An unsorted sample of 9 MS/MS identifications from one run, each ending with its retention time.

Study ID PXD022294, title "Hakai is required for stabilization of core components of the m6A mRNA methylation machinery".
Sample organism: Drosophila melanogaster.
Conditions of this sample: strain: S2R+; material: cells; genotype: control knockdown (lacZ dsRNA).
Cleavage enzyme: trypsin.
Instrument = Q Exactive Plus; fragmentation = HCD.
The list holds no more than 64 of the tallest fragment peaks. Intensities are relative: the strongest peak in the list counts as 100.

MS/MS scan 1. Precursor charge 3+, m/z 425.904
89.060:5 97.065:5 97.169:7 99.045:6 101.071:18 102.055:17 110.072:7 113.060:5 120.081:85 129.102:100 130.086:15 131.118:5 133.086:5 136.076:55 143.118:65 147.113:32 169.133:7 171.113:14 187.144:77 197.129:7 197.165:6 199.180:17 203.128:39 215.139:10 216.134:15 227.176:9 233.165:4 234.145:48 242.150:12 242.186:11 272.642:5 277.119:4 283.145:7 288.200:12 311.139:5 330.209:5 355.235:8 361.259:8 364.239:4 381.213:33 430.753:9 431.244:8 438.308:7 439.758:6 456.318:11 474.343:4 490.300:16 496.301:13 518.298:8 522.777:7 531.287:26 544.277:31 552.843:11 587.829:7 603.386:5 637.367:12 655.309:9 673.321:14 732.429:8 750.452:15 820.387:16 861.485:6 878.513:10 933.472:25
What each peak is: 129.102 is y1-H2O, 120.081 is immonium F, 187.144 is a2, 136.076 is immonium Y, 234.145 is y2, 381.213 is y3, 147.113 is y1, 544.277 is y4, 531.287 is y8^2, 933.472 is y7, 102.055 is immonium E, 820.387 is y6, 130.086 is y1-NH3, 216.134 is y2-H2O, 673.321 is y5, 456.318 is b4, 242.186 is internal LK, 215.139 is b2, 655.309 is y5-H2O, 518.298 is internal KLFE, 732.429 is b6, 522.777 is y8-NH3^2, 587.829 is y9^2, 438.308 is b4-H2O, 283.145 is internal YF-CO, 197.129 is b2-H2O, 311.139 is internal YF, 272.642 is y4^2, 603.386 is b5, 277.119 is internal FE
Putative peptide: TLKLFEYFSK, probability 99%
Eluted at 165.4 min

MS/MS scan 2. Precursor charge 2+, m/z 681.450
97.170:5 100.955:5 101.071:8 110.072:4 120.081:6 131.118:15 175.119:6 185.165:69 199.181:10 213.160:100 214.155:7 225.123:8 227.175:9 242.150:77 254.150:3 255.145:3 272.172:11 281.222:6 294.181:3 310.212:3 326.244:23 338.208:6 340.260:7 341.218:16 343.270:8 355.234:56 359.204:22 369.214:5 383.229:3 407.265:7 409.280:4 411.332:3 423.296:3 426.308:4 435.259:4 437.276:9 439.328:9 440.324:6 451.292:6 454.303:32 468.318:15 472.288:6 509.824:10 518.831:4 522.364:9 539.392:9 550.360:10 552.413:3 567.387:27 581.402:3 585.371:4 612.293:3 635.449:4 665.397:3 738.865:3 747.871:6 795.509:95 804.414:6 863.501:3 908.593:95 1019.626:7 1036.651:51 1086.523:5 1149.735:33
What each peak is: 213.160 is b2, 795.509 is y7, 908.593 is y8, 242.150 is internal LQ, 185.165 is a2, 355.234 is internal LQL, 1036.651 is y9, 1149.735 is y10, 454.303 is b4, 567.387 is b5, 326.244 is b3, 359.204 is y3, 341.218 is internal VLQ, 468.318 is internal LQLL, 272.172 is y2, 199.181 is internal LL-CO, 509.824 is y9-H2O^2, 550.360 is b5-NH3, 227.175 is internal LL, 437.276 is b4-NH3, 539.392 is a5, 101.071 is immonium Q, 1019.626 is y9-NH3, 214.155 is internal LQ-CO, 472.288 is y4, 175.119 is y1, 426.308 is a4, 518.831 is y9^2, 585.371 is y5, 255.145 is y2-NH3, 665.397 is y6-NH3
Putative peptide: LVLQLLPLLSPR, probability 99%
Eluted at 214.7 min

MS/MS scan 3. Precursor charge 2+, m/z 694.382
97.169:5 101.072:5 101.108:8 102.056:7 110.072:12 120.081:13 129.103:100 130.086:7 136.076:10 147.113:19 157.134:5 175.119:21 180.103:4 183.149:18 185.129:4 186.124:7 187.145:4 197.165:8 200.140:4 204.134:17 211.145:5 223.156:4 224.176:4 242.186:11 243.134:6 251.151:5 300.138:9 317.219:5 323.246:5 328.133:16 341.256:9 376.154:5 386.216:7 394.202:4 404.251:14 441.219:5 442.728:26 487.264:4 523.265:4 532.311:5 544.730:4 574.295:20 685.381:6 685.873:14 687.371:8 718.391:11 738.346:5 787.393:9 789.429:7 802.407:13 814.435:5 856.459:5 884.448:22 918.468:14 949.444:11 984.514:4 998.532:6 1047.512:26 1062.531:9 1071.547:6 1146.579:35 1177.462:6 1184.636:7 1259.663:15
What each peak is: 129.103 is y1-H2O, 1146.579 is y10, 1047.512 is y9, 147.113 is y1, 204.134 is y2, 1259.663 is y11, 685.873 is precursor-NH3^2, 918.468 is y8, 404.251 is y4, 718.391 is y6, 242.186 is b2, 341.256 is b3, 101.108 is a1, 789.429 is y7, 186.124 is y2-H2O, 386.216 is y7-H2O^2, 130.086 is y1-NH3, 1184.636 is b10, 102.056 is immonium E, 1071.547 is b9, 685.381 is precursor-H2O^2, 317.219 is y3, 323.246 is b3-H2O, 101.072 is immonium Q, 532.311 is y5, 856.459 is b7, 224.176 is b2-H2O, 984.514 is b8
Putative peptide: KLVEEAWQSLGK, probability 99%
Eluted at 115.5 min

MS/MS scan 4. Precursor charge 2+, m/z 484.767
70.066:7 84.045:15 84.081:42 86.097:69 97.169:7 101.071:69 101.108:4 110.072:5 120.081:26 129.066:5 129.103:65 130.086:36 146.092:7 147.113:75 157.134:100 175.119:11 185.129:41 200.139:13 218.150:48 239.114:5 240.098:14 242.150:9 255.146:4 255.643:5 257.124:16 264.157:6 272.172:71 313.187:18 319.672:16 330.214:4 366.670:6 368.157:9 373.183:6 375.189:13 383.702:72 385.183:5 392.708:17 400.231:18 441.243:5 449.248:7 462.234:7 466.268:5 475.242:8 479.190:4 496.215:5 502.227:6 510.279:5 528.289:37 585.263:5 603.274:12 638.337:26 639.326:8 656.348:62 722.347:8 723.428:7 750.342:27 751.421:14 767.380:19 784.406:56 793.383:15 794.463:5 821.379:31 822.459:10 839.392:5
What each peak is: 157.134 is a2, 272.172 is y2, 86.097 is immonium L/I, 101.071 is immonium Q, 656.348 is y5, 784.406 is y6, 185.129 is b2, 528.289 is y4, 767.380 is y6-NH3, 400.231 is y3, 313.187 is b3, 392.708 is y6^2, 257.124 is internal QQ, 84.045 is immonium Q-NH3, 175.119 is y1, 242.150 is internal LQ, 639.326 is y5-NH3, 70.066 is immonium P, 449.248 is y7^2, 385.183 is internal QQQ, 510.279 is y4-H2O, 441.243 is b4, 255.146 is y2-NH3
Putative peptide: ALQQQQPR, probability 99%
Probably co-isolated: TRDETFAK [z=2] - 147.113 is y1, 218.150 is y2, 373.183 is b3, 466.268 is y4, 502.227 is b4, 603.274 is b5, 750.342 is b6, 821.379 is b7
Eluted at 19.3 min

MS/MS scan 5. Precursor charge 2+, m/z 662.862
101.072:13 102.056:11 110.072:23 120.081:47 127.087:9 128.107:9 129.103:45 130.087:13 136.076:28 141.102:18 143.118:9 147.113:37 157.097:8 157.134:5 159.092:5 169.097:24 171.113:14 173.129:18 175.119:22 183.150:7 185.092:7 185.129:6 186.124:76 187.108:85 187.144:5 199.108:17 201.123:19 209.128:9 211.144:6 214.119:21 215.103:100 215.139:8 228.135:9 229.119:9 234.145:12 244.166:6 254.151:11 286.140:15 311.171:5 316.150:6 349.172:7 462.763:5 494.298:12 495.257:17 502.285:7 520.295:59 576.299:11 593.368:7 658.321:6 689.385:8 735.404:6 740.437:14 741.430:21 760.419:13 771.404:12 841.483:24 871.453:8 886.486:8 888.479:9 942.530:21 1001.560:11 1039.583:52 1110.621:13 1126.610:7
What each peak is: 215.103 is b2, 187.108 is a2, 520.295 is y9^2, 1039.583 is y9, 120.081 is immonium F, 129.103 is y1-H2O, 147.113 is y1, 169.097 is internal AP, 841.483 is y7, 942.530 is y8, 201.123 is internal VT, 173.129 is internal VT-CO, 141.102 is internal AP-CO, 495.257 is internal FVTF, 199.108 is internal PT, 286.140 is b3, 171.113 is internal VA, 740.437 is y6, 130.087 is y1-NH3, 1110.621 is y10, 494.298 is y4, 143.118 is internal VA-CO, 593.368 is y5, 462.763 is y8-H2O^2
Putative peptide: DVAPTTFVTFVK, probability 99%
Eluted at 173.0 min

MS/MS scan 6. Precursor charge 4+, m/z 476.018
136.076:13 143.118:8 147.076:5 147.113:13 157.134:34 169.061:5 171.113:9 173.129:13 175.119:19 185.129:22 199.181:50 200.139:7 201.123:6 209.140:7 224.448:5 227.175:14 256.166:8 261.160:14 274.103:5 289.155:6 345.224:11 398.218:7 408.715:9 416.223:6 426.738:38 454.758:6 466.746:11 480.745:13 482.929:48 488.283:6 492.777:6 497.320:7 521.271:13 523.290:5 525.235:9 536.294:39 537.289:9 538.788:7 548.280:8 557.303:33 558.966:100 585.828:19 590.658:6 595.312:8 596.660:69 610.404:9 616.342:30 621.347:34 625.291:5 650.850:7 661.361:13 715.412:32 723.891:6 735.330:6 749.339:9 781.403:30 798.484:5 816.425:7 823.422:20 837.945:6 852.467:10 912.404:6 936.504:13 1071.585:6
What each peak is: 558.966 is y14^3, 596.660 is y15^3, 199.181 is a2, 482.929 is y12^3, 426.738 is y7^2, 157.134 is internal IA-CO, 715.412 is y6, 616.342 is y5, 781.403 is y13^2, 185.129 is internal IA, 175.119 is y1, 227.175 is b2, 521.271 is y13^3, 852.467 is y7, 837.945 is y14^2, 488.283 is y4, 723.891 is y12^2
Putative peptide: ILIDGRFPHHVQIAER, probability 99%
Eluted at 112.1 min

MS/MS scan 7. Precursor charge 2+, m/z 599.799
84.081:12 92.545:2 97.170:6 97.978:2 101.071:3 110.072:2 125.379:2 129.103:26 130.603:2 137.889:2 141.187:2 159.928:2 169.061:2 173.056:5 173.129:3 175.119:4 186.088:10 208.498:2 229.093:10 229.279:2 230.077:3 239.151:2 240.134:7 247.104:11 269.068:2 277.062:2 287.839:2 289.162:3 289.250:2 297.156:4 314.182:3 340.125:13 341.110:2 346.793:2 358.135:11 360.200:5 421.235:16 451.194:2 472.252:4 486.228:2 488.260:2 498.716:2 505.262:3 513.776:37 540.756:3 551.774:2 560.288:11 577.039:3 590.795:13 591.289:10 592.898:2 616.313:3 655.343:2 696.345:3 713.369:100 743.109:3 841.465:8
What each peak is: 713.369 is y7, 513.776 is y10^2, 421.235 is y8^2, 340.125 is b4-H2O, 590.795 is precursor-H2O^2, 84.081 is immonium K-NH3, 358.135 is b4, 591.289 is precursor-NH3^2, 186.088 is internal GQ, 841.465 is y8, 360.200 is y4, 173.056 is b2, 175.119 is y1, 101.071 is immonium Q, 505.262 is y10-NH3^2, 230.077 is b3, 289.162 is y3, 314.182 is internal GQK, 696.345 is y7-NH3, 616.313 is y6, 486.228 is b5, 341.110 is b4-NH3, 488.260 is y5
Putative peptide: GDGQKPQQAGGR, probability 99%
Eluted at 10.0 min

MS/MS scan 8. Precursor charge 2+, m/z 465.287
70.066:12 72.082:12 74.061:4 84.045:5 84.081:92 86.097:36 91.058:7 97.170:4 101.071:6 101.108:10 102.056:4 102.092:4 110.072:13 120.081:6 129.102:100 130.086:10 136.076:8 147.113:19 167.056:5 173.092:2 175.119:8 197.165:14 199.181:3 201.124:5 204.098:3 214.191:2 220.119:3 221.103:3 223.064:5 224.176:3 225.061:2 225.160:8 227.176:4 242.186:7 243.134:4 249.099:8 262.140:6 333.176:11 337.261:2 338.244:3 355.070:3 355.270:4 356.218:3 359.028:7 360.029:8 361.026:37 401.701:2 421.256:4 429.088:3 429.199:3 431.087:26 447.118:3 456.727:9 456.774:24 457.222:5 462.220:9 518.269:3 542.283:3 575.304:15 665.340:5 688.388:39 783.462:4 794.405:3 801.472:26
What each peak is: 129.102 is y1-H2O, 84.081 is immonium K-NH3, 688.388 is y6, 86.097 is immonium L/I, 801.472 is y7, 456.774 is precursor-NH3^2, 147.113 is y1, 575.304 is y5, 333.176 is y3, 130.086 is y1-NH3, 101.108 is a1, 462.220 is y4, 225.160 is b2-NH3, 242.186 is b2, 262.140 is y2, 84.045 is immonium E-H2O, 355.270 is b3, 102.056 is immonium E, 783.462 is b7, 338.244 is b3-NH3, 224.176 is b2-H2O, 356.218 is internal IIE, 429.199 is internal IEAD, 337.261 is b3-H2O, 214.191 is a2
Putative peptide: KLIIEADK, probability 99%
Eluted at 55.7 min

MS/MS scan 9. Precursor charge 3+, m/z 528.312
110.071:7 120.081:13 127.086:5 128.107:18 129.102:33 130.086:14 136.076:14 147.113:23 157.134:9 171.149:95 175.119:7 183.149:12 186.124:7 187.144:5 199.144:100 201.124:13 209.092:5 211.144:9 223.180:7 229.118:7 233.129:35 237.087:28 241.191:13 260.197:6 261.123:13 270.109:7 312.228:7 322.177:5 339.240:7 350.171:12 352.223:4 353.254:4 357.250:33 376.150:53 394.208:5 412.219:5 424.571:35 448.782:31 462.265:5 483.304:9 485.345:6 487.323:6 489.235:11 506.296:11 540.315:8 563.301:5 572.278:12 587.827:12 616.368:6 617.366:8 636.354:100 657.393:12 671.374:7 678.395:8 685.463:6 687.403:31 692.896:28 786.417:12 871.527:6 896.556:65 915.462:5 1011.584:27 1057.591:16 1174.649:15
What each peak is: 199.144 is b2, 636.354 is y11^2, 171.149 is a2, 896.556 is y8, 376.150 is internal PYD, 424.571 is y11^3, 233.129 is internal PY-CO, 357.250 is y3, 129.102 is y1-H2O, 448.782 is y8^2, 692.896 is y12^2, 1011.584 is y9, 147.113 is y1, 1174.649 is y10, 130.086 is y1-NH3, 136.076 is immonium Y, 261.123 is internal PY, 201.124 is internal SL, 183.149 is internal LP-CO, 587.827 is y10^2, 489.235 is internal LPYD, 506.296 is y9^2, 211.144 is internal LP, 540.315 is internal PNSLK, 312.228 is b3, 339.240 is y3-H2O, 260.197 is y2, 485.345 is y4, 685.463 is y6, 412.219 is internal PNSL, 462.265 is y12^3
Putative peptide: VVLPYDPNSLKPLK, probability 99%
Eluted at 143.3 min